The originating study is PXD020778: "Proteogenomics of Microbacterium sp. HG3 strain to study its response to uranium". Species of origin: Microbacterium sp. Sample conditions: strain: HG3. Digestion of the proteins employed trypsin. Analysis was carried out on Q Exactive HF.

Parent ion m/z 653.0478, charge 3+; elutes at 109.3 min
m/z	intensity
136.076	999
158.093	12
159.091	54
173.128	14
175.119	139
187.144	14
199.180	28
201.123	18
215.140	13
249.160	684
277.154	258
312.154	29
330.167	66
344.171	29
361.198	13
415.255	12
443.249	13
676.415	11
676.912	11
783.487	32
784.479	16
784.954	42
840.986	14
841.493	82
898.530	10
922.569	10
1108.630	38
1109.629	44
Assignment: YLLTDLIGERPLVIWR (confidence 90%)
Modified residues: none | Formula: C93H149N23O23 | Theoretical neutral mass: 1956.1197 Da | Precursor mass error: +1.0 ppm | Intensity explained: 92% | Bond coverage: 5 of 15 | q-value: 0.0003 | Neutral mass: 1956.122 Da
Explained peaks: y1 (175.119); y2 (361.198); y6 (783.487); y11++ (676.415); y14++ (840.986); b2 (277.154); y1-NH3 (158.093); y2-NH3 (344.171); y7-NH3 (922.569); y9-NH3 (1108.630); a2 (249.160); internal LT-CO (187.144); internal LT (215.140); internal LTD-H2O (312.154); internal LTD (330.167); internal LLTD (443.249); immonium Y (136.076); immonium W (159.091); y11++ 13C (676.912); y9-NH3 13C (1109.629)